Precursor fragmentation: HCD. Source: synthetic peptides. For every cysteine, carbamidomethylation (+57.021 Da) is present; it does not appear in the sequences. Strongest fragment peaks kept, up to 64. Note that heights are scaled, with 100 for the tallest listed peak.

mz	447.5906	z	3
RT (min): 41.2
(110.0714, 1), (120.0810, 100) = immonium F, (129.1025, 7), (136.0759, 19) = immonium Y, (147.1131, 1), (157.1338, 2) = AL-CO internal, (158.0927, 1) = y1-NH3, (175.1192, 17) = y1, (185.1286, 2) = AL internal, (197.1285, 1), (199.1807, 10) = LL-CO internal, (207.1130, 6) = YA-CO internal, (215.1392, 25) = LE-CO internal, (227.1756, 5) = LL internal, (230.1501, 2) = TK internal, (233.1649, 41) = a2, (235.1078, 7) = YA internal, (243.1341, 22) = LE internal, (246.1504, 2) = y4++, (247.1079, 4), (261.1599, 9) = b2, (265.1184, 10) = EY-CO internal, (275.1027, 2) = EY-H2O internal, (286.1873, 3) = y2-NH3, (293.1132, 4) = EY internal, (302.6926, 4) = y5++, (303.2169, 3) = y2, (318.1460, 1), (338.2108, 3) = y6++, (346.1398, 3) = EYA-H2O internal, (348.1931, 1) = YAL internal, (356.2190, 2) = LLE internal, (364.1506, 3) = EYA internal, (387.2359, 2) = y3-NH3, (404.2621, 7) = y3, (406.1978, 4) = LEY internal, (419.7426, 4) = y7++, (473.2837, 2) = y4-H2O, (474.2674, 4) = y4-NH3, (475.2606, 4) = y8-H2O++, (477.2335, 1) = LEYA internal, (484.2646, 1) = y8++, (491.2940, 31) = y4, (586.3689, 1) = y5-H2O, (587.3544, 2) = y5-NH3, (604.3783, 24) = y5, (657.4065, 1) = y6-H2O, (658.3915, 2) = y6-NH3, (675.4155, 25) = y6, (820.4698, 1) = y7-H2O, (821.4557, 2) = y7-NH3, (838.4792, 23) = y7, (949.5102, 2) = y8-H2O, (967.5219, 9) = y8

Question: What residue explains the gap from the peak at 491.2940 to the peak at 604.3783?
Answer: With a residue mass of 113.0841, leucine or isoleucine (L/I) matches the gap of 113.0843.

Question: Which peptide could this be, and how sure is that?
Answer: FLLEYALSTKR
Confidence: 99%

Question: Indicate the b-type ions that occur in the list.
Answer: b2.